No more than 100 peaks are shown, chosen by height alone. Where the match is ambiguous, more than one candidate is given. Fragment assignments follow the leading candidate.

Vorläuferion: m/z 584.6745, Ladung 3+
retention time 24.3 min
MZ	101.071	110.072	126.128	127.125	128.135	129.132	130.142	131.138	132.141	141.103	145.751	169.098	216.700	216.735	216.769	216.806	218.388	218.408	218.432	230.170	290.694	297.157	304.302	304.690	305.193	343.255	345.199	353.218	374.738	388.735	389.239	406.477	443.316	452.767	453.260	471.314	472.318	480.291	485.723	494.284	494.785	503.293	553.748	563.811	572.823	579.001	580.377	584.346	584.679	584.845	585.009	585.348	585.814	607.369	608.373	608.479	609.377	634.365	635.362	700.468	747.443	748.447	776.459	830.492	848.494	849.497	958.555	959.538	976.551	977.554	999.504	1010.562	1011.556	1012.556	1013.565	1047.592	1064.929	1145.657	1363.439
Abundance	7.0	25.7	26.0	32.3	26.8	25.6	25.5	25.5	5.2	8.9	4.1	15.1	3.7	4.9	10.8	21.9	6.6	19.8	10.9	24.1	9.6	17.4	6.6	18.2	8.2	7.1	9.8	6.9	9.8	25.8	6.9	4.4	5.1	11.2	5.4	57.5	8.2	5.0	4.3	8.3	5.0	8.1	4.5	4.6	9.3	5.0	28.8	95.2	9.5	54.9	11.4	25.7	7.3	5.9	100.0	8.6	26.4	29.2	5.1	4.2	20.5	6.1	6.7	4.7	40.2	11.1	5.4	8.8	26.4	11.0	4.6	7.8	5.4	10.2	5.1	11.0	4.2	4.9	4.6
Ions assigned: [(634.365, "y3"), (747.443, "y4"), (848.494, "y5"), (976.551, "y6"), (1047.592, "y7"), (572.823, "y8^2"), (343.255, "b1"), (471.314, "b2"), (608.373, "b3"), (304.690, "b3^2"), (353.218, "b4^2"), (776.459, "b5"), (388.735, "b5^2"), (452.767, "b6^2"), (503.293, "b7^2"), (830.492, "y5-H2O"), (958.555, "y6-H2O"), (959.538, "y6-NH3"), (563.811, "y8-H2O^2"), (494.284, "b7-H2O^2"), (443.316, "a2"), (580.377, "a3"), (579.001, "prec-NH3^3"), (584.679, "prec^3"), (141.103, "int(PA-CO)"), (169.098, "int(PA)"), (297.157, "int(PAQ)"), (101.071, "Q immonium"), (110.072, "H immonium"), (230.170, "tag ion"), (126.128, "reporter"), (127.125, "reporter"), (128.135, "reporter"), (129.132, "reporter"), (130.142, "reporter"), (131.138, "reporter"), (132.141, "reporter M+1"), (305.193, "b3^2 M+1"), (389.239, "b5^2 M+1"), (472.318, "b2 M+1"), (494.785, "b7-H2O^2 M+1"), (585.009, "prec^3 M+1"), (609.377, "b3 M+1"), (748.447, "y4 M+1"), (849.497, "y5 M+1"), (977.554, "y6 M+1")]
Top candidate: [TMT6plex]-LQHPAQTLK[TMT6plex]EE, firm
PTMs: a TMT 6/10/11-plex tag on the N-terminus and a TMT 6/10/11-plex tag on K9
Chemical formula: C72[13C]8H132N18[15N]2O23
Mass error: +1.9 ppm
Bonds covered: 8 of 10
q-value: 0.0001
Precursor neutral mass: 1751.002 Da
Residues whose order the peaks leave open: K9-E11

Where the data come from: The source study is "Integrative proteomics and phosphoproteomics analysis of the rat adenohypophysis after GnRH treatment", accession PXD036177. Origin (species): Rattus norvegicus. Sample details: material: adenohypophysis; multiplexed conditions: negative control and GnRH (gonadorelin) treated. The peptides come from proteins digested with trypsin. Acquisition details: instrument Q Exactive HF, fragmentation HCD.